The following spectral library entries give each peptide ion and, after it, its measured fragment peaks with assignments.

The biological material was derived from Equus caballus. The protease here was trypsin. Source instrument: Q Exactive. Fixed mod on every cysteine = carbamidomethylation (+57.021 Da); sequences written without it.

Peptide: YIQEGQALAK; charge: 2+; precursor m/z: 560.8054
101.072	16	imm. Q
119.050	3	?
129.066	3	?
129.103	9	y(1)-H2O
130.087	4	y(1)-NH3
131.118	2	?
136.076	100	imm. Y
143.118	1	?
147.113	11	y(1)
155.081	2	?
157.097	1	?
158.964	4	?
167.082	1	?
171.076	1	?
175.119	2	?
185.129	2	internal-AL
186.088	10	internal-GQ
195.077	2	?
200.103	1	internal-QA
200.140	3	y(2)-H2O
204.139	2	?
212.103	3	?
213.087	2	?
218.150	13	y(2)
230.114	2	internal-QE-CO
240.098	3	internal-QE-H2O
241.082	4	?
242.150	3	internal-IQ
249.160	56	a(2)
257.125	6	internal-GQA
258.109	4	internal-QE
277.155	5	b(2)
297.120	7	internal-QEG-H2O
315.130	9	internal-QEG
323.136	1	?
331.234	7	y(3)
368.157	4	?
370.208	2	internal-GQAL
386.168	5	internal-EGQA
398.167	2	?
402.272	8	y(4)
405.213	1	b(3)
408.151	1	?
425.178	2	?
426.162	10	?
443.189	2	internal-QEGQ
454.229	1	?
480.171	2	?
481.242	2	?
496.216	4	?
497.199	16	?
499.251	2	?
514.227	2	?
587.352	10	y(6)
609.300	3	?
610.284	2	?
641.337	2	?
680.336	2	?
716.395	9	y(7)
769.394	1	?
826.442	11	y(8)-H2O
827.427	11	y(8)-NH3
844.453	8	y(8)
957.539	1	y(9)
Certainty: 0.99